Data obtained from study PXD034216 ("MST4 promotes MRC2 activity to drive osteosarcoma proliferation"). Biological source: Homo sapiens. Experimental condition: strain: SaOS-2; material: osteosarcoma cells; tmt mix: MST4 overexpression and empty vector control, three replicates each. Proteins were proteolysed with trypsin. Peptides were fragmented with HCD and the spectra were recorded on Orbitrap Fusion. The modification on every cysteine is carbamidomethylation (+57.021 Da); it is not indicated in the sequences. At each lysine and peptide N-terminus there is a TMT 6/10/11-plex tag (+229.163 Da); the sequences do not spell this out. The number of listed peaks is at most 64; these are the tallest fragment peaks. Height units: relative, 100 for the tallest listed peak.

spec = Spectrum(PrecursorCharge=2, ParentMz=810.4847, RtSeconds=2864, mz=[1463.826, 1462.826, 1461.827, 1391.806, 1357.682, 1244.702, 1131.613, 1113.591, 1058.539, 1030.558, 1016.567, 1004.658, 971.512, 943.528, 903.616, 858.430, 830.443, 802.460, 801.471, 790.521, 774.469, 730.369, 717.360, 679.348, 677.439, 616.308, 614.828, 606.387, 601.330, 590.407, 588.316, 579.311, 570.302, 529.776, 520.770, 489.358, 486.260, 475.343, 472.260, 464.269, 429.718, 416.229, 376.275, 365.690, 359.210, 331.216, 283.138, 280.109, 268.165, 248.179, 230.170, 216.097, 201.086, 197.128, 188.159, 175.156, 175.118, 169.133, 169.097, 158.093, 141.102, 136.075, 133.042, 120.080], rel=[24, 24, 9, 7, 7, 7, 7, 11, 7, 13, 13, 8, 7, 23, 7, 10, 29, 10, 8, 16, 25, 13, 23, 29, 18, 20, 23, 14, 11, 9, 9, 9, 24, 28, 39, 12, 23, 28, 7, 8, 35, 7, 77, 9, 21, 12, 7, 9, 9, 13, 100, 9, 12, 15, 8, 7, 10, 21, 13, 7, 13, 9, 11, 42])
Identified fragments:
376.28,y1
489.36,y2
590.41,y3
677.44,y4
790.52,y5
1004.66,y7
359.21,b1
616.31,b3
717.36,b4
830.44,b5
943.53,b6
1030.56,b7
1131.61,b8
1244.70,b9
1113.59,b8-H2O
331.22,a1
588.32,a3
801.47,precursor-H2O^2
230.17,cleaved tag
Leading candidate: EQETLLSTIK
Estimated confidence: 99%
Modifications: only the fixed ones | Precursor error: +0.1 ppm | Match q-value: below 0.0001 | Protein: Structure-specific endonuclease subunit MUS81 (MUS81, Q96NY9) | Protein positions: 515-524 | Precursor neutral mass: 1618.955 Da | Order not shown by the fragments: Q2-E3